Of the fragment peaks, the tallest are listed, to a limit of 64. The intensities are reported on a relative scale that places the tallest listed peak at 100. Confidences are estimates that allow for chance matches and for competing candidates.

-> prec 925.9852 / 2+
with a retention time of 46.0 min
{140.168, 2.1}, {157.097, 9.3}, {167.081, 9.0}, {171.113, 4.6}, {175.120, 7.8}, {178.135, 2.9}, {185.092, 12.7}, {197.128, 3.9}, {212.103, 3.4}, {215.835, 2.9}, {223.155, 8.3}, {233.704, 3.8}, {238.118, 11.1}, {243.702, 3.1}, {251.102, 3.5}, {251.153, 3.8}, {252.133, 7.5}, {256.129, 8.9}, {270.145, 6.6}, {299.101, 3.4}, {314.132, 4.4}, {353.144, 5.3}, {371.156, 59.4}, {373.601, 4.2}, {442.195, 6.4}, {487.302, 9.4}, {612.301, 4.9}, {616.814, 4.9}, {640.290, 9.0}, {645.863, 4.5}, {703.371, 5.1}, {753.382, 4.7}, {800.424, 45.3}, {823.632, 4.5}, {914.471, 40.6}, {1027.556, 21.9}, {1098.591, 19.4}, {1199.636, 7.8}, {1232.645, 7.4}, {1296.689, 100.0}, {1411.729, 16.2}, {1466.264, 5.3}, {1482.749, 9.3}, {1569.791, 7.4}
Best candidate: LAPSADPTAINPSELQAR
How sure: near certain
Chemical formula: C79H131N23O28
Calculated monoisotopic mass: 1849.9534 Da
Error: +1.3 ppm
Explained intensity: 80%
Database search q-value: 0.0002
Species: Madurella mycetomatis
Measured neutral mass: 1849.956 Da
Cleavage: one end was not made by the enzyme
Order taken from the database: L1-P3, S13-E14, L15-A17
Marked peaks:
{140.168, 2.1} ?, {157.097, 9.3} internal-PS-CO, {167.081, 9.0} internal-PS-H2O, {171.113, 4.6} ?, {175.120, 7.8} y1, {178.135, 2.9} ?, {185.092, 12.7} internal-PS, {197.128, 3.9} ?, {212.103, 3.4} internal-NP, {215.835, 2.9} ?, {223.155, 8.3} ?, {233.704, 3.8} ?, {238.118, 11.1} internal-APS-H2O, {243.702, 3.1} ?, {251.102, 3.5} ?, {251.153, 3.8} ?, {252.133, 7.5} internal-PTA-H2O, {256.129, 8.9} internal-APS, {270.145, 6.6} internal-PTA, {299.101, 3.4} ?, {314.132, 4.4} ?, {353.144, 5.3} ?, {371.156, 59.4} internal-PSAD, {373.601, 4.2} ?, {442.195, 6.4} ?, {487.302, 9.4} y4, {612.301, 4.9} ?, {616.814, 4.9} ?, {640.290, 9.0} ?, {645.863, 4.5} ?, {703.371, 5.1} y6, {753.382, 4.7} b8, {800.424, 45.3} y7, {823.632, 4.5} ?, {914.471, 40.6} y8, {1027.556, 21.9} y9, {1098.591, 19.4} y10, {1199.636, 7.8} y11, {1232.645, 7.4} ?, {1296.689, 100.0} y12, {1411.729, 16.2} y13, {1466.264, 5.3} ?, {1482.749, 9.3} y14, {1569.791, 7.4} y15

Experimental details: The sample was sourced from Madurella mycetomatis. The sample: strain: MM55; material: mycelia; treatment: iron limitation; time: 7 days; medium: iron-deplete yeast nitrogen base with glucose and glutamine, pH 6.5; extract: SDS lysate, FASP tryptic digest. The peptides result from digestion with trypsin. Instrument = Q Exactive; fragmentation = HCD.